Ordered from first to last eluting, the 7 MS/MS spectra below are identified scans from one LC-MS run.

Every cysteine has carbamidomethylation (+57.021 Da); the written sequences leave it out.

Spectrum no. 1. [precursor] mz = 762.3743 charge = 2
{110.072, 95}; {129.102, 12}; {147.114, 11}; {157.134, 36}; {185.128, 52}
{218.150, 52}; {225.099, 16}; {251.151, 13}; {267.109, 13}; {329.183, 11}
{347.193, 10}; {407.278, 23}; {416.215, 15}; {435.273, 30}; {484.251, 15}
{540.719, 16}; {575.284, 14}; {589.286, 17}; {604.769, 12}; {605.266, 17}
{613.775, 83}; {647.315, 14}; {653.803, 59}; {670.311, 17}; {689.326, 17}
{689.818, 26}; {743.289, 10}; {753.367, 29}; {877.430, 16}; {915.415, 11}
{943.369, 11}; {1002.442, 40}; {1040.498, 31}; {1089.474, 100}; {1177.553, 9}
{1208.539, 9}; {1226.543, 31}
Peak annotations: {"147.114": "y1", "218.150": "y2", "347.193": "y3", "484.251": "y4", "647.315": "y5", "915.415": "y7", "1002.442": "y8", "1089.474": "y9", "1226.543": "y10", "613.775": "y10++", "670.311": "y11++", "185.128": "b2", "435.273": "b4", "877.430": "b8", "1040.498": "b9", "1177.553": "b10", "589.286": "b10++", "653.803": "b11++", "689.326": "b12++", "129.102": "y1-H2O", "329.183": "y3-H2O", "1208.539": "y10-H2O", "604.769": "y10-H2O++", "605.266": "y10-NH3++", "157.134": "a2", "407.278": "a4", "753.367": "prec-H2O++", "225.099": "int. HS", "251.151": "int. LH", "267.109": "int. HE", "110.072": "immonium H"}
Possible peptides:
- ALLHSSHMYHEAK (0.99)
Mods: none
Chemical formula: C67H102N20O19S
Precursor error: -0.7 ppm
Measured neutral mass: 1522.734 Da

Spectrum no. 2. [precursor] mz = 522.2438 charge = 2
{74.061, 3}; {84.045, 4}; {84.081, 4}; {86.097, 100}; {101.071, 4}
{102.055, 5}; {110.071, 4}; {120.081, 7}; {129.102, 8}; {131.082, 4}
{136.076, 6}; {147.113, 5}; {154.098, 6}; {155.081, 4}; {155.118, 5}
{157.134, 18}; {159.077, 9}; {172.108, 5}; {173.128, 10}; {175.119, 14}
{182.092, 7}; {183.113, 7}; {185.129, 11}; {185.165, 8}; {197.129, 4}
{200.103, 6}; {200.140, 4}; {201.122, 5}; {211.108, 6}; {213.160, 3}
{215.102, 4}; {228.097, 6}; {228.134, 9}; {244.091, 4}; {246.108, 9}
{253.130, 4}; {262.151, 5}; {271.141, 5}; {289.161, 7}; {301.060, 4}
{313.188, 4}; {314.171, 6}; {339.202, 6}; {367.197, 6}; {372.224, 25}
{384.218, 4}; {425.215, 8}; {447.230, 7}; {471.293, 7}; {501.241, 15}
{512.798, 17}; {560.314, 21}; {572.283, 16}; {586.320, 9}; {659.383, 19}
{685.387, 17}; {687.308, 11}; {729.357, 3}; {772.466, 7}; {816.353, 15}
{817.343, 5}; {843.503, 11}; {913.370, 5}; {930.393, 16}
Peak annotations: {"175.119": "y1", "262.151": "y2", "425.215": "y3", "572.283": "y4", "687.308": "y5", "816.353": "y6", "930.393": "y7", "228.134": "b2", "913.370": "y7-NH3", "211.108": "b2-NH3", "200.140": "a2", "84.045": "immonium E-H2O", "86.097": "immonium L/I", "102.055": "immonium E", "120.081": "immonium F", "136.076": "immonium Y"}
Possible peptides:
- INEDFYSR (0.99)
Mods: none
Chemical formula: C46H66N12O16
Precursor error: +1.0 ppm
Measured neutral mass: 1042.473 Da
Likely interfering peptide: QAALVLNASR [z=2] - b2 200.103, b3 271.141, y4 447.230, y5 560.314, y6 659.383, y7 772.466, y8 843.503

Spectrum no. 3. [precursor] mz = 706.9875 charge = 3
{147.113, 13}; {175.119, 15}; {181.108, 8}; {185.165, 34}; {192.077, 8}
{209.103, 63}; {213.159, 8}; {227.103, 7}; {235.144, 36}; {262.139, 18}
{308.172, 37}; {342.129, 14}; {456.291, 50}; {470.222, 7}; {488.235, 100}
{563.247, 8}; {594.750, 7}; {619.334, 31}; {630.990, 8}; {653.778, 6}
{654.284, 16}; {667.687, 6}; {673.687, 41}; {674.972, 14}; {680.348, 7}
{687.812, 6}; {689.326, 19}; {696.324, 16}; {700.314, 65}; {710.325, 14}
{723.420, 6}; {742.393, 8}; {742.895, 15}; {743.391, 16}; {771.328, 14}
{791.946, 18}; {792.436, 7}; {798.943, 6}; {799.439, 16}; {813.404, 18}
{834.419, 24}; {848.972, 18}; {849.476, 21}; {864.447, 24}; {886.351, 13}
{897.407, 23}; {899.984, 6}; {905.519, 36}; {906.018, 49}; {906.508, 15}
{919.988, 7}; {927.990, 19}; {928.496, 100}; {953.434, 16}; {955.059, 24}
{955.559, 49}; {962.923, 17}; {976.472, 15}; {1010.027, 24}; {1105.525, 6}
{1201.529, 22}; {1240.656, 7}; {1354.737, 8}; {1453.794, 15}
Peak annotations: {"147.113": "y1", "262.139": "y2", "488.235": "y4", "700.314": "y6", "813.404": "y7", "976.472": "y8", "1105.525": "y9", "470.222": "b4", "771.328": "b6", "886.351": "b7", "653.778": "b10++", "710.325": "b11++", "227.103": "b4-NH3++", "563.247": "b9-H2O++", "342.129": "int. PED"}
Possible peptides:
- KPEDWDDKEYIPDPEDK (0.99)
Mods: none
Chemical formula: C94H135N21O35
Precursor error: -1.1 ppm
Measured neutral mass: 2117.941 Da

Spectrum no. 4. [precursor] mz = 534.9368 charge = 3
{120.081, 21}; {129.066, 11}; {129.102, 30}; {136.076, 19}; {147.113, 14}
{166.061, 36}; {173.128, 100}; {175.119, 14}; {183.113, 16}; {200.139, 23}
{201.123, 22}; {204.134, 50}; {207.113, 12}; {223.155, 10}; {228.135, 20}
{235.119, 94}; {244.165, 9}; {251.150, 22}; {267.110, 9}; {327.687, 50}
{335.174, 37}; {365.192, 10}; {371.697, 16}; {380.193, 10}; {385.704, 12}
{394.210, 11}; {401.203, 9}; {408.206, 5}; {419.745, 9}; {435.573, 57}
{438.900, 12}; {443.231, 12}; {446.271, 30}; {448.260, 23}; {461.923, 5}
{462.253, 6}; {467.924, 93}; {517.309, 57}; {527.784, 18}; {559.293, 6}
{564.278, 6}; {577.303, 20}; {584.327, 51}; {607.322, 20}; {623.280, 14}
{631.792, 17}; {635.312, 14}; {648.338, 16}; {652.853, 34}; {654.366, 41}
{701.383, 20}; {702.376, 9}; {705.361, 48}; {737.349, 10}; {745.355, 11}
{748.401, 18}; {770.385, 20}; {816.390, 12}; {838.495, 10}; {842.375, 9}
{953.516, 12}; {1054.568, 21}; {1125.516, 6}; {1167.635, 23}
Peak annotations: {"147.113": "y1", "204.134": "y2", "335.174": "y3", "448.260": "y4", "577.303": "y5", "648.338": "y6", "705.361": "y7", "1125.516": "y10", "631.792": "y11++", "745.355": "y13++", "228.135": "b2", "607.322": "b5", "770.385": "b6", "129.102": "y1-H2O", "559.293": "y5-H2O", "816.390": "y8-NH3", "408.206": "y8-H2O++", "623.280": "y11-NH3++", "200.139": "a2", "365.192": "int. NIH", "380.193": "int. IHE", "136.076": "immonium Y"}
Possible peptides:
- LNIHEYQGAELMGK (0.99)
Mods: none
Chemical formula: C70H111N19O22S
Precursor error: +0.9 ppm
Measured neutral mass: 1601.789 Da

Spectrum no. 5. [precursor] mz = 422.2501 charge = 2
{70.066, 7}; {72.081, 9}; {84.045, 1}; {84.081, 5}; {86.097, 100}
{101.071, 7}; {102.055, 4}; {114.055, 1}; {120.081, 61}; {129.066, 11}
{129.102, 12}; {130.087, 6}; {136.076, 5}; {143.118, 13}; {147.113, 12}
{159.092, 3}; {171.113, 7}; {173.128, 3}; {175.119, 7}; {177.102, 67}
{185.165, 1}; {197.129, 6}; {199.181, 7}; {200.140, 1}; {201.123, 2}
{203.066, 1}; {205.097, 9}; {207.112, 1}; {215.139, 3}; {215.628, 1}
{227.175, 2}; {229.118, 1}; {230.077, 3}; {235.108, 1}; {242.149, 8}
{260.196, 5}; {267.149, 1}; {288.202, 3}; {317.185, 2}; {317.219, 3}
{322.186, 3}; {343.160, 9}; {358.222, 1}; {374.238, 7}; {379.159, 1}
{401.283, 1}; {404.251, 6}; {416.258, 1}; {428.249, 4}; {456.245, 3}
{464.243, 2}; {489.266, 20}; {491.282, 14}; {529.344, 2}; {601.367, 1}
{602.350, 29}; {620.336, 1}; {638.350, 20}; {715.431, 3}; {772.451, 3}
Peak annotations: {"147.113": "y1", "260.196": "y2", "374.238": "y3", "489.266": "y4", "602.350": "y5", "715.431": "y6", "358.222": "y6++", "772.451": "y7", "129.066": "b2", "242.149": "b3", "129.102": "y1-H2O", "130.087": "y1-NH3", "101.071": "a2", "343.160": "int. LDN", "456.245": "int. LLDN", "84.081": "immonium K-NH3", "86.097": "immonium L/I"}
Possible peptides:
- AGLLDNIK (0.95)
Mods: none
Chemical formula: C37H66N10O12
Precursor error: -0.6 ppm
Measured neutral mass: 842.486 Da

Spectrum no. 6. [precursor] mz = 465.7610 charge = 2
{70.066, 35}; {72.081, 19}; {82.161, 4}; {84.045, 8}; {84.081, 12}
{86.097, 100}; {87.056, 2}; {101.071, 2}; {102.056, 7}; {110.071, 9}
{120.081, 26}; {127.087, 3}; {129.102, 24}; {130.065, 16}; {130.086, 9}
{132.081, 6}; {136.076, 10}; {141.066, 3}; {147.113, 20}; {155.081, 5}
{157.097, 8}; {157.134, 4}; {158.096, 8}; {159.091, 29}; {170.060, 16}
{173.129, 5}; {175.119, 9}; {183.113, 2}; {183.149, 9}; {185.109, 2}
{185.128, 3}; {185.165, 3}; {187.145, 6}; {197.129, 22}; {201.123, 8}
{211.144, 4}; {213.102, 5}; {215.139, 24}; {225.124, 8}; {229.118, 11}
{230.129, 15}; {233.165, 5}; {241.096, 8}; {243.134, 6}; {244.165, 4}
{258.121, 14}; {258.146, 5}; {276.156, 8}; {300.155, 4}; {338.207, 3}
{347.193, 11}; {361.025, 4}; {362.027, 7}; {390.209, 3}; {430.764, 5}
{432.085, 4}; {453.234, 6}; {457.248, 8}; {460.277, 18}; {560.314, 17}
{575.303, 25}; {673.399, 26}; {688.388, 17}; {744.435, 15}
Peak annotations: {"175.119": "y1", "390.209": "y3", "560.314": "y5", "673.399": "y6", "744.435": "y7", "258.121": "b2", "230.129": "a2", "457.248": "prec-NH3++", "84.045": "immonium Q-NH3", "86.097": "immonium L/I", "101.071": "immonium Q", "159.091": "immonium W"}
Possible peptides:
- WALGLQSR (0.98)
Mods: none
Chemical formula: C42H67N13O11
Precursor error: -0.9 ppm
Measured neutral mass: 929.507 Da

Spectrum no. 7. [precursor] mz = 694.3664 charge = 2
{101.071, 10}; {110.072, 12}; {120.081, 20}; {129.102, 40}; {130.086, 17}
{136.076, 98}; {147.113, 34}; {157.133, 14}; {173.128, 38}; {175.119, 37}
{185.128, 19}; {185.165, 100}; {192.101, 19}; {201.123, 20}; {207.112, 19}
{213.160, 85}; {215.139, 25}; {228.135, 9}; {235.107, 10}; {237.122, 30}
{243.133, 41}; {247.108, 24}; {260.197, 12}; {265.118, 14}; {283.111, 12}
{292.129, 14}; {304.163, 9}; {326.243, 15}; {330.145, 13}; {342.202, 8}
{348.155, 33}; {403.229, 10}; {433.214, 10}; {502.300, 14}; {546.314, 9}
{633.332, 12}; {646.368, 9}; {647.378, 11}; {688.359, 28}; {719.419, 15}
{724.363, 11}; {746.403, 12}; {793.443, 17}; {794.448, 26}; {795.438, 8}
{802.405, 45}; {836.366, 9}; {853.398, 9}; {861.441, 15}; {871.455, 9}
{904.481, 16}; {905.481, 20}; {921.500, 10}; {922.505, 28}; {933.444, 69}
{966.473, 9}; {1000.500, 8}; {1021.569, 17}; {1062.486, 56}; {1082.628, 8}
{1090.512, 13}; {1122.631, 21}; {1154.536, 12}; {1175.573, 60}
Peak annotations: {"175.119": "y1", "304.163": "y2", "403.229": "y3", "502.300": "y4", "688.359": "y6", "802.405": "y7", "933.444": "y8", "1062.486": "y9", "1175.573": "y10", "213.160": "b2", "326.243": "b3", "185.165": "a2", "342.202": "int. VLE"}
Possible peptides:
- LVLEMNGEVVER (0.99)
Mods: none
Chemical formula: C59H102N16O20S
Precursor error: +0.4 ppm
Measured neutral mass: 1386.718 Da

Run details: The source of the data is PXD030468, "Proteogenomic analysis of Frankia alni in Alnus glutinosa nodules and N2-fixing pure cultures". Experimental condition: organism: Frankia alni; strain: ACN14a. Digested with trypsin. Instrument | Q Exactive HF.